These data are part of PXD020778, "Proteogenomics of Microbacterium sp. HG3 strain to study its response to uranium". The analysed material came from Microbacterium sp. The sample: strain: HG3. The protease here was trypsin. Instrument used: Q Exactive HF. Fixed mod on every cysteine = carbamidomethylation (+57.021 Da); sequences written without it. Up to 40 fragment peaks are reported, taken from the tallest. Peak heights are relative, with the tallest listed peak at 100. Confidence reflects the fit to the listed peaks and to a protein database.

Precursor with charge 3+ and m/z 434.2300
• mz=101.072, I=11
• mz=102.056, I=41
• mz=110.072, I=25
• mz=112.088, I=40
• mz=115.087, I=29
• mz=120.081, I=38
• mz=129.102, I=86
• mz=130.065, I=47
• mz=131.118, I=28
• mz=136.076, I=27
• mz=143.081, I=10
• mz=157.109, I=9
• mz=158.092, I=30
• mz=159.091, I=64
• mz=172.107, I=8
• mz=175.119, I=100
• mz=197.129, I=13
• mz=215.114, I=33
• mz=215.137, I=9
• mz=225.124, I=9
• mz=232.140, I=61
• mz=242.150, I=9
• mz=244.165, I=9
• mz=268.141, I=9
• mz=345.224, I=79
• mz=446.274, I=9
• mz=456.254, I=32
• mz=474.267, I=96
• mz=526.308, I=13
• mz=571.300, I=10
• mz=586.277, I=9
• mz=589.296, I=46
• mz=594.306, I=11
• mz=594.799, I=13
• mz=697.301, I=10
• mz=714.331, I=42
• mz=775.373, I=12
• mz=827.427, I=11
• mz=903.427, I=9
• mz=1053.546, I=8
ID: IQRQWDEIGR
How sure: near certain
PTMs: none
Backbone bonds with an ion: 9 of 9
Precursor neutral mass: 1299.668 Da
Order taken from the database: none
Interpreted peaks: {"y1": 175.119, "y4": 474.267, "y3": 345.224, "imm W": 159.091, "y2": 232.140, "y5": 589.296, "imm E": 102.056, "imm R-NH3": 112.088, "y2-NH3": 215.114, "y4-H2O": 456.254, "y1-NH3": 158.092, "b4": 526.308, "y6": 775.373, "b6": 827.427, "y9^2": 594.306, "imm Q": 101.072, "b2": 242.150, "b2-NH3": 225.124, "y7": 903.427, "y1-H2O": 157.109, "RQWD internal": 586.277}